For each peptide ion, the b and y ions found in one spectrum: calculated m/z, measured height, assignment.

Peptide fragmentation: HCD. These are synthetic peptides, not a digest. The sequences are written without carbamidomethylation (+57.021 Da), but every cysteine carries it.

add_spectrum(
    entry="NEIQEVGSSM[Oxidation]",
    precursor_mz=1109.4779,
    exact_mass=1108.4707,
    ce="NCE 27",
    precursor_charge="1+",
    m_z=[166.05, 244.09, 253.09, 357.18, 397.14, 485.24, 496.21, 614.28, 625.25, 713.35, 753.31, 770.37, 857.40, 866.39, 944.43],
    I=[65, 408, 191, 778, 190, 297, 616, 999, 201, 525, 278, 133, 94, 81, 81],
    ion=["y1", "b2", "y2", "b3", "y4", "b4", "y5", "b5", "y6", "b6", "y7", "b7", "b8", "y8", "b9"]
)

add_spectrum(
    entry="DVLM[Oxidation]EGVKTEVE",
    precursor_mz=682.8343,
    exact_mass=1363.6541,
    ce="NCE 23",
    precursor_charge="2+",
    m_z=[148.06, 215.10, 247.13, 328.19, 376.17, 444.73, 445.73, 475.22, 477.22, 495.25, 519.24, 559.77, 575.79, 604.26, 605.31, 609.31, 625.32, 661.29, 704.38, 760.35, 761.40, 888.45, 890.45, 989.50, 1037.48, 1118.54, 1150.57, 1217.61],
    I=[643, 394, 728, 328, 35, 11, 14, 317, 91, 62, 245, 493, 999, 173, 494, 372, 17, 130, 95, 359, 455, 46, 490, 89, 393, 737, 131, 283],
    ion=["y1", "b2", "y2", "b3", "y3", "b8++", "y8++", "b4", "y4", "b9++", "y9++", "b10++", "y10++", "b5", "y5", "b11++", "y11++", "b6", "y6", "b7", "y7", "b8", "y8", "b9", "y9", "b10", "y10", "b11"]
)

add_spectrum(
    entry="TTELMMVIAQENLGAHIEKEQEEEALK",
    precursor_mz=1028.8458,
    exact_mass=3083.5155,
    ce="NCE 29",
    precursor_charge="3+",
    m_z=[147.11, 203.10, 260.20, 331.23, 332.15, 445.23, 460.28, 576.27, 589.32, 707.31, 718.36, 741.88, 777.39, 805.90, 806.38, 846.42, 919.46, 919.47, 975.46, 983.99, 1048.02, 1083.54, 1103.56, 1140.08, 1189.61, 1232.60, 1255.13, 1320.65, 1345.68, 1377.20, 1441.72, 1482.74, 1610.80],
    I=[37, 128, 30, 74, 293, 286, 82, 217, 40, 134, 28, 46, 37, 71, 139, 37, 157, 157, 108, 195, 359, 933, 75, 999, 610, 85, 747, 490, 58, 180, 79, 92, 70],
    ion=["y1", "b2", "y2", "y3", "b3", "b4", "y4", "b5", "y5", "b6", "y6", "y12++", "y13++", "y14++", "b7", "y7", "b8", "y16++", "y8", "y17++", "y18++", "y19++", "y9", "y20++", "y21++", "y10", "y22++", "y23++", "y11", "y24++", "y25++", "y12", "y14"]
)

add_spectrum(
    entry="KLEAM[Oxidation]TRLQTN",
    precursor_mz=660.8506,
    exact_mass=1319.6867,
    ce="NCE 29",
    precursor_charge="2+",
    m_z=[133.06, 234.11, 242.19, 362.17, 371.23, 442.27, 475.25, 480.27, 544.30, 589.30, 594.82, 596.80, 631.35, 690.35, 732.40, 846.45, 879.44, 950.47, 959.53, 1079.52, 1087.59, 1192.60],
    I=[174, 314, 423, 58, 329, 140, 40, 30, 570, 69, 655, 87, 159, 31, 282, 92, 264, 529, 93, 999, 104, 536],
    ion=["y1", "y2", "b2", "y3", "b3", "b4", "y4", "b8++", "b9++", "b5", "b10++", "y10++", "y5", "b6", "y6", "b7", "y7", "y8", "b8", "y9", "b9", "y10"]
)

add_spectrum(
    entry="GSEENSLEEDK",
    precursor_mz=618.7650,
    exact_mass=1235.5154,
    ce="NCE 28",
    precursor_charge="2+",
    m_z=[145.06, 147.11, 262.14, 274.10, 391.18, 403.15, 517.19, 520.22, 546.74, 590.25, 633.31, 720.34, 834.38, 963.43, 1092.47],
    I=[252, 190, 335, 193, 382, 220, 116, 511, 187, 158, 472, 811, 999, 816, 256],
    ion=["b2", "y1", "y2", "b3", "y3", "b4", "b5", "y4", "y9++", "y10++", "y5", "y6", "y7", "y8", "y9"]
)